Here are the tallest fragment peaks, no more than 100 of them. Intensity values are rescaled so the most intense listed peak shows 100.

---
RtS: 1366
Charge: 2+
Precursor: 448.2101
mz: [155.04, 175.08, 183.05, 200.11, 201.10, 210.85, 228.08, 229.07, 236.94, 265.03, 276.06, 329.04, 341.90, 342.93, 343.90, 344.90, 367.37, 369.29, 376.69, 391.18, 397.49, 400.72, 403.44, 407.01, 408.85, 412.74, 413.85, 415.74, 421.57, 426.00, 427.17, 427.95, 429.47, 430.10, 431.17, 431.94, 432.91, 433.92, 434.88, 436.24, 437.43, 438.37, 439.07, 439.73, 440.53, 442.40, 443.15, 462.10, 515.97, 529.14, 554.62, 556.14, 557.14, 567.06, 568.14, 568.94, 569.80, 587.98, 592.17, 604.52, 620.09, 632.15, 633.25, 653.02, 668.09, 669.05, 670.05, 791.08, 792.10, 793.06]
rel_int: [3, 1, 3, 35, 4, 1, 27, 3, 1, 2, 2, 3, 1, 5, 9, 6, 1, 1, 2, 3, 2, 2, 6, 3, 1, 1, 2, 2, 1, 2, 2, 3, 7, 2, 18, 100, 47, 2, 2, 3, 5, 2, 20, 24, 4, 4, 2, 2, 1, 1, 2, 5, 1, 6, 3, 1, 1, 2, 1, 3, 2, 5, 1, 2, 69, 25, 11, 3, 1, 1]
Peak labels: 407.01 = y3 +MTR; 567.06 = y4 +C(cam); 668.09 = y5 +T; 391.18 = y6^2 +I; 228.08 = b2 +NI; 329.04 = b3 +T; 200.11 = a2; 439.07 = prec-H2O^2; 669.05 = y5 isotope
Ranking:
1) NITC(cam)MTR: 0.98
Precursor error: +0.5 ppm
Matched intensity: 36%
Bonds covered: 4 of 6
Measured neutral mass: 894.406 Da

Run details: Proteolytic enzyme: trypsin. Which fragmentation method? CID. The fragment scans are low resolution (about ±0.5 m/z).